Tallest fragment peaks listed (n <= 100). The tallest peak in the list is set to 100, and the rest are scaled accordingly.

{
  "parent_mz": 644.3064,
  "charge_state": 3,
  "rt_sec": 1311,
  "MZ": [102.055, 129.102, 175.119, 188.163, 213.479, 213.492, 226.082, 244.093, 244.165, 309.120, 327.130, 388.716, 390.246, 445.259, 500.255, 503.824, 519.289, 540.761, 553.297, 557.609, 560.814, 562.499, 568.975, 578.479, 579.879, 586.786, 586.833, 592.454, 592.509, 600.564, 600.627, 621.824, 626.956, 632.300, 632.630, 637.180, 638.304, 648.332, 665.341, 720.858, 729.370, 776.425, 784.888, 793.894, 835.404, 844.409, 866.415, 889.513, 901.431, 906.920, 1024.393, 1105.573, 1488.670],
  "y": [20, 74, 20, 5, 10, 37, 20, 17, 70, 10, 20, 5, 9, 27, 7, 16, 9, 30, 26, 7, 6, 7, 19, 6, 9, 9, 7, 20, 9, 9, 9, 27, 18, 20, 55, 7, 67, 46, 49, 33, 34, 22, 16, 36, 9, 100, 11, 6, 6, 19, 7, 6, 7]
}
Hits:
#1 ENTEQSHSEIKEESKR (0.99)
Chemical formula: C77H127N25O33; Calculated mass: 1929.9028 Da; Intensity explained: 55%; Bond coverage: 13 of 15; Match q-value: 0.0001; Source protein: Rho GTPase-activating protein 21 (Arhgap21, Q6DFV3); Species: Mus musculus; Observed mass: 1929.897 Da
Annotation: 175.119 y1, 390.246 y3, 519.289 y4, 648.332 y5, 776.425 y6, 388.716 y6++, 889.513 y7, 445.259 y7++, 1105.573 y9, 553.297 y9++, 621.824 y10++, 665.341 y11++, 729.370 y12++, 793.894 y13++, 844.409 y14++, 901.431 y15++, 244.093 b2, 720.858 y12-NH3++, 784.888 y13-H2O++, 835.404 y14-H2O++, 226.082 b2-H2O, 327.130 b3-H2O, 1024.393 b9-H2O, 102.055 a1, 638.304 parent-H2O+++

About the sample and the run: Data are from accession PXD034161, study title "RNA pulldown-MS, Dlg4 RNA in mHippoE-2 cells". Organism: Mus musculus. The sample: strain: mHippoE-2; material: hippocampal cell line lysate; extract: RNA pulldown, streptavidin-agarose, biotin elution. The peptides result from digestion with trypsin. The experiment used Q Exactive HF as its mass spectrometer.